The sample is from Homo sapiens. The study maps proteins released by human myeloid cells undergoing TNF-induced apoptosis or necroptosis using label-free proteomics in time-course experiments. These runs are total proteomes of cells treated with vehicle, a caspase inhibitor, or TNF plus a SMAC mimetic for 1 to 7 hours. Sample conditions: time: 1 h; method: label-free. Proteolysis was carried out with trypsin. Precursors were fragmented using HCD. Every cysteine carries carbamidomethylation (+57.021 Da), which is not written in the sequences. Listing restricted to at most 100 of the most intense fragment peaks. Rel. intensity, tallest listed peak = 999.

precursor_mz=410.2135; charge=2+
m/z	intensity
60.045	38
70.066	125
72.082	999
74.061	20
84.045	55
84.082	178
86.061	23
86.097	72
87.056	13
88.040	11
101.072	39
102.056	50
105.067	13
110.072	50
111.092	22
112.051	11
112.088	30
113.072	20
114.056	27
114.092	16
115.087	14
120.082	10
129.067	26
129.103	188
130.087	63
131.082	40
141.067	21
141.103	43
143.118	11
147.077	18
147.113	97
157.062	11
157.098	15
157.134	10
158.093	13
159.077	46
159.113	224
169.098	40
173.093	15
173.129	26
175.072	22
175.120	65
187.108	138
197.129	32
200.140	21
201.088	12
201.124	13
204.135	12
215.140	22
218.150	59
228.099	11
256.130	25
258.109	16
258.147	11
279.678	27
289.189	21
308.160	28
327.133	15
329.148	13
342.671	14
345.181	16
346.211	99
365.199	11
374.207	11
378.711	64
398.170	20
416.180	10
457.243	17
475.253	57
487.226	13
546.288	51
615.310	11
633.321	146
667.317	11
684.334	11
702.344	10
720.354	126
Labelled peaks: 60.05 imm(S) | 72.08 imm(V) | 84.05 imm(E-H2O) | 84.08 imm(K-NH3) | 101.07 internal GA-CO | 102.06 imm(E) | 129.07 internal GA | 129.10 y1-H2O+ | 130.09 y1-NH3+ | 131.08 internal SA-CO | 141.07 internal SA-H2O | 147.08 internal SS-CO | 147.11 y1+ | 157.06 internal SS-H2O | 159.08 internal SA | 159.11 a2+ | 169.10 b2-H2O+ | 173.09 internal AE-CO | 175.07 internal SS | 187.11 b2+ | 200.14 y2-H2O+ | 201.09 internal AE | 201.12 y2-NH3+ | 218.15 y2+ | 256.13 b3-H2O+ | 258.11 internal AEG | 289.19 y3+ | 308.16 y7-H2O++ | 329.15 internal AEGA | 345.18 b4+ | 346.21 y4+ | 457.24 y5-H2O+ | 475.25 y5+ | 546.29 y6+ | 615.31 y7-H2O+ | 633.32 y7+ | 702.34 y8-H2O+ | 720.35 y8+
Call: VSSAEGAAK - 99%
Calculated monoisotopic mass: 818.4134 Da | Matched intensity: 76% | Protein: Non-histone chromosomal protein HMG-14 (HMGN1, P05114) | Order not shown by the fragments: none